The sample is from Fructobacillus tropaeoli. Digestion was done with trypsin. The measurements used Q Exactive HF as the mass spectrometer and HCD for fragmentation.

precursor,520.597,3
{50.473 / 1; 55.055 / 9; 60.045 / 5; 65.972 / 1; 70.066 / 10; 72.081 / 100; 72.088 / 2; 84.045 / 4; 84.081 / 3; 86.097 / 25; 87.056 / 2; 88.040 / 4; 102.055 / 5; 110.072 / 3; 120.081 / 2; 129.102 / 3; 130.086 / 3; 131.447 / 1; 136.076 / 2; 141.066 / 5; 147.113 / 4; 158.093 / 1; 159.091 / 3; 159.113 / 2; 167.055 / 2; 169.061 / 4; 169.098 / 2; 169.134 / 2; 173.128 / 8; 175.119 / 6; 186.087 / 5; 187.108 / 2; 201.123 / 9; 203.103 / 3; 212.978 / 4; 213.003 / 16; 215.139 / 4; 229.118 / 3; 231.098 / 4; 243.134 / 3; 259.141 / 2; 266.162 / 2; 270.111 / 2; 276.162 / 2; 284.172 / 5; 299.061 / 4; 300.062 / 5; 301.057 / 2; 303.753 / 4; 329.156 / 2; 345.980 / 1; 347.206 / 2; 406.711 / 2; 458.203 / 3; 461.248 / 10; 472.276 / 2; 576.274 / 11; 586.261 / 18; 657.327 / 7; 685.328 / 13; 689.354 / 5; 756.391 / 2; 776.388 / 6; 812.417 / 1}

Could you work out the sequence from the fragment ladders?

The precursor is at m/z 520.597, its charge is 3+, and its neutral mass is 1558.769 Da.

The y ions, taken from the C-terminus, build up from water plus a proton (19.018):
y1 175.119: +156.101 = R
y2 276.162: +101.043 = T
y3 347.206: +71.044 = A
y4 461.248: +114.042 = N
y5 576.274: +115.026 = D
y6 689.354: +113.080 = L/I
y7 776.388: +87.034 = S
Last y -> MH+ (whole peptide): 783.39 = a gap, not read here

The b series goes from the N-terminus, and its starting value is a proton (1.007):
b? 329.156: +328.149 = a gap, not read here
b? 458.203: +129.047 = E
b? 586.261: +128.058 = a gap that fits Q, or A + G (order open)
b? 685.328: +99.067 = V

Across the two ladders, b 685.328 to the complement of y 776.388: 99.07 = V

These singly charged ions give only part of the sequence: {328.149}E{128.058}VVSLDNATR. Leu and Ile weigh the same, so both are written L.

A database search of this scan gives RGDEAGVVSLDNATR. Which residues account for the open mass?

328.149 = RGD (calculated 328.150)
128.058 = AG (calculated 128.059)
The peptide's calculated mass is 1558.770 Da.

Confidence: 99%
Annotation: 175.119 -> y1; 276.162 -> y2; 347.206 -> y3; 461.248 -> y4; 576.274 -> y5; 689.354 -> y6; 776.388 -> y7; 329.156 -> b3; 458.203 -> b4; 586.261 -> b6; 685.328 -> b7; 158.093 -> y1-NH3; 259.141 -> y2-NH3; 159.113 -> VS-CO internal; 169.098 -> VS-H2O internal; 173.128 -> SL-CO internal; 186.087 -> NA internal; 187.108 -> VS internal; 201.123 -> SL internal; 229.118 -> LD internal; 60.045 -> S immonium; 72.081 -> V immonium; 84.045 -> E-H2O immonium; 86.097 -> L/I immonium; 87.056 -> N immonium; 88.040 -> D immonium; 102.055 -> E immonium